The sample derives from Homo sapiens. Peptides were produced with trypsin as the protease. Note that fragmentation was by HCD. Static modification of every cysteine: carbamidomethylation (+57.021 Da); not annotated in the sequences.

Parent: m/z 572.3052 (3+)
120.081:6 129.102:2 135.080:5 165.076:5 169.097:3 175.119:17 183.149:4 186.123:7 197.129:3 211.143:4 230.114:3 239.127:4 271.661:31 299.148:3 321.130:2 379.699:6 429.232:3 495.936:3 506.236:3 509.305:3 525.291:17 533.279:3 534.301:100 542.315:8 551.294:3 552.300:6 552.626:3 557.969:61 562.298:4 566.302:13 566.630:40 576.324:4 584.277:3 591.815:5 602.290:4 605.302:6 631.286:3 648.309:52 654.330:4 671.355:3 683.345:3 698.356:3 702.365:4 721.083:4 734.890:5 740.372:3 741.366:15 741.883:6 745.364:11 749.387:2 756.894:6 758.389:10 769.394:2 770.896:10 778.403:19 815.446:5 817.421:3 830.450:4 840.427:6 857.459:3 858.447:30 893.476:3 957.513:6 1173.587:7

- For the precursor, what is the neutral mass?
  Subtract 1.00728 from the m/z and multiply the result by 3: 1713.894 Da.

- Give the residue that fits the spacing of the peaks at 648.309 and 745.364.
  The peaks are 97.055 apart, matching proline (P) with residue mass 97.053.

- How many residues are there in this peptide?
  Its length is 15 residues.

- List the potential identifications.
  [+43.0058]-VSFRDPLVSEGGPRR [0.99]

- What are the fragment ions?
  120.081 F immonium
175.119 y1
183.149 int. PL-CO
211.143 int. PL
230.114 b2
271.661 y5++
379.699 y7++
429.232 y8++
495.936 y13+++
506.236 int. SFRD
525.291 y5-NH3
533.279 b4
534.301 y10++
542.315 y5
566.302 parent-H2O+++
566.630 parent-NH3+++
591.815 y11++
631.286 b5-NH3
648.309 b5
654.330 y6-NH3
671.355 y6
734.890 y13-NH3++
740.372 y7-H2O
741.366 y7-NH3
745.364 b6
758.389 y7
770.896 b14++
778.403 y14-NH3++
830.450 a7
857.459 y8
858.447 b7
957.513 b8
1173.587 b10